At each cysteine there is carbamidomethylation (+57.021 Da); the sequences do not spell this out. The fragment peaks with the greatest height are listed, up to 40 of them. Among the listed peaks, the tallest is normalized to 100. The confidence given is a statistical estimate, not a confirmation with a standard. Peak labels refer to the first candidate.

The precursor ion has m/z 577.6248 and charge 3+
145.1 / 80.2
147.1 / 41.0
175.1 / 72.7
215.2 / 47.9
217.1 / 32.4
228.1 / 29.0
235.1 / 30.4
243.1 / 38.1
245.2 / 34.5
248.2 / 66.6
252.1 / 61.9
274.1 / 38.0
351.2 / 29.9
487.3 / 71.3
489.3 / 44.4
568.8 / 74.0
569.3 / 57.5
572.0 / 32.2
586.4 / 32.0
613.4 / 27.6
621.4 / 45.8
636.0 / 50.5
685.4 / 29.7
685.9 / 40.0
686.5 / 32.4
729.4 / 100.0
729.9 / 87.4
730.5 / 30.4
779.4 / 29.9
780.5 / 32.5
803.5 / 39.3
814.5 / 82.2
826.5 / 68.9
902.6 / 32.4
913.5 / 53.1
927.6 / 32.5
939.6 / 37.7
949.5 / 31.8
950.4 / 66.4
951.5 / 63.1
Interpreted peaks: 145.1 b2+, 147.1 y1+, 248.2 y2+, 274.1 b3+, 489.3 y5+, 572.0 parent-H2O+++, 685.9 y13++, 729.4 y14++, 826.5 y8+, 939.6 y9+
What it could be: {"SGESTDSQISHIGLATK": "confident"}
Modifications: none
Monoisotopic mass: 1729.8483 Da
Share of listed intensity explained: 28%
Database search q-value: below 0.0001
Organism: Nitrosopumilus maritimus
Residues the ladder does not order: S1-G2, T5-Q8, S10-I12, G13-A15

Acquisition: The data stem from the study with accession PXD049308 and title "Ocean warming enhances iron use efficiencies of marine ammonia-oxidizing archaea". The material is from Nitrosopumilus maritimus SCM1. Sample details: strain: SCM1; material: whole cells; medium: trace metal clean medium with 1 mM ammonia. Proteins were digested with trypsin. Note that the instrument was Orbitrap Fusion. Fragment masses are of low resolution, good to about 0.5 m/z.